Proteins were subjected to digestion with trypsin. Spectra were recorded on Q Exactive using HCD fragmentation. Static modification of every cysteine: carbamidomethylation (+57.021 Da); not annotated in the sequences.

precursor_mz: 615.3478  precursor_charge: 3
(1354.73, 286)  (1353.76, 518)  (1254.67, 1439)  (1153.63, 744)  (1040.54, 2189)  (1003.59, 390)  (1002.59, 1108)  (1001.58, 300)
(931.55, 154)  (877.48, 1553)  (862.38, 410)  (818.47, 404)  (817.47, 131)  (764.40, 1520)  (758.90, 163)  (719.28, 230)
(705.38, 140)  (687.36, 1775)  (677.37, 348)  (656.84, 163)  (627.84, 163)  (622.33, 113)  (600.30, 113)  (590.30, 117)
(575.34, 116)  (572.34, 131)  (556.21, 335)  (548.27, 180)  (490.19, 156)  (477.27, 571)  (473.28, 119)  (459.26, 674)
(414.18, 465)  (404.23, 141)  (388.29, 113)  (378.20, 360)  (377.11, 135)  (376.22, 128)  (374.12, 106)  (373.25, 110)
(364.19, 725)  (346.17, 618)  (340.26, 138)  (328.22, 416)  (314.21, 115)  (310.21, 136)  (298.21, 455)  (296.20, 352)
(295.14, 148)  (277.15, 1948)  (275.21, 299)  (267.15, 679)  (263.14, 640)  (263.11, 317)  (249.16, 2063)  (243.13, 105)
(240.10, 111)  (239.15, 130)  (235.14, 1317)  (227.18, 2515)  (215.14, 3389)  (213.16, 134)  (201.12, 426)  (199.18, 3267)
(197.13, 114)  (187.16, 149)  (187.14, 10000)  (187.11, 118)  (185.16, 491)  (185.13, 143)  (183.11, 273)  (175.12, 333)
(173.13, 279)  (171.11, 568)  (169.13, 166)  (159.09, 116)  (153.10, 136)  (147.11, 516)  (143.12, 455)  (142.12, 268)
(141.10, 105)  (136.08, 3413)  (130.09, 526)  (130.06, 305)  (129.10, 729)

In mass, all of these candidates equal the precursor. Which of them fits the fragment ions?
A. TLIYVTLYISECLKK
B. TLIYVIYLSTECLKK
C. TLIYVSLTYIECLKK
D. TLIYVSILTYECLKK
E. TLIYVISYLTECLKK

TLIYVTLYISECLKK (A). The b and y ion matches total 13 for A, 10 for B, 10 for C, 10 for D and 10 for E.

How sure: 99%
Labelled peaks: 187.14 [a2] | 136.08 [imm Y] | 215.14 [b2] | 199.18 [internal-LI-CO] | 227.18 [internal-LI] | 1040.54 [y8] | 249.16 [internal-IY-CO] | 277.15 [internal-IY] | 877.48 [y7] | 764.40 [y6] | 1254.67 [y10] | 235.14 [internal-YV-CO] | 1153.63 [y9] | 129.10 [y1-H2O] | 364.19 [internal-YVT] | 263.14 [internal-YV] | 346.17 [internal-YVT-H2O] | 477.27 [internal-IYVT] | 130.09 [y1-NH3] | 147.11 [y1] | 201.12 [internal-VT] | 328.22 [b3] | 378.20 [internal-TLY] | 296.20 [internal-VTL-H2O] | 677.37 [y5] | 275.21 [y2] | 173.13 [internal-VT-CO] | 183.11 [internal-VT-H2O] | 627.84 [y10^2] | 758.90 [y12^2] | 490.19 [internal-ISEC] | 310.21 [b3-H2O] | 377.11 [internal-SEC] | 572.34 [b5-H2O] | 376.22 [internal-IYV] | 473.28 [b4-H2O] | 314.21 [internal-VTL] | 197.13 [b2-H2O] | 388.29 [y3]